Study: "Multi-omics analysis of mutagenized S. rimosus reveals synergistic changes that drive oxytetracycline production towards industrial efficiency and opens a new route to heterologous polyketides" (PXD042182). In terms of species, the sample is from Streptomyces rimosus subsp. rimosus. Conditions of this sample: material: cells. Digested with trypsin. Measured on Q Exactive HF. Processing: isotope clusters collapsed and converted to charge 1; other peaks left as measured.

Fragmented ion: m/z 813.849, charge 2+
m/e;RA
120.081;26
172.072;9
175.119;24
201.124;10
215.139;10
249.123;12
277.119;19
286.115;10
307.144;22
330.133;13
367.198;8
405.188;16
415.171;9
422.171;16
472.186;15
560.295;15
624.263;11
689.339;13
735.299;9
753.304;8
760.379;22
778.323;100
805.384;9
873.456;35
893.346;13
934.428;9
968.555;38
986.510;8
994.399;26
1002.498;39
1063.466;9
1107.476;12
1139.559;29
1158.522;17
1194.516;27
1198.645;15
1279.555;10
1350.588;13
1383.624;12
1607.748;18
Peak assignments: 307.144 y2 | 422.171 y3 | 778.323 y6 | 893.346 y7 | 994.399 y8 | 1107.476 y9 | 1194.516 y10 | 172.072 b3 | 286.115 b5 | 415.171 b6-H2O | 472.186 internal DPC[Carbamidomethyl]V | 120.081 F immonium
Plausible peptides:
1) GGGGGFSLTDPC[Carbamidomethyl]VDC[Carbamidomethyl]K - 99%
Formula: C66H103N19O25S2; Calculated monoisotopic mass: 1625.6814 Da; Intensity explained: 39%; Cleavages seen: 9 of 15; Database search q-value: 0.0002; Source protein: Chaperone protein DnaJ (dnaJ1, A0ABY3Z2T2); Species: Streptomyces rimosus; Precursor neutral mass: 1625.683 Da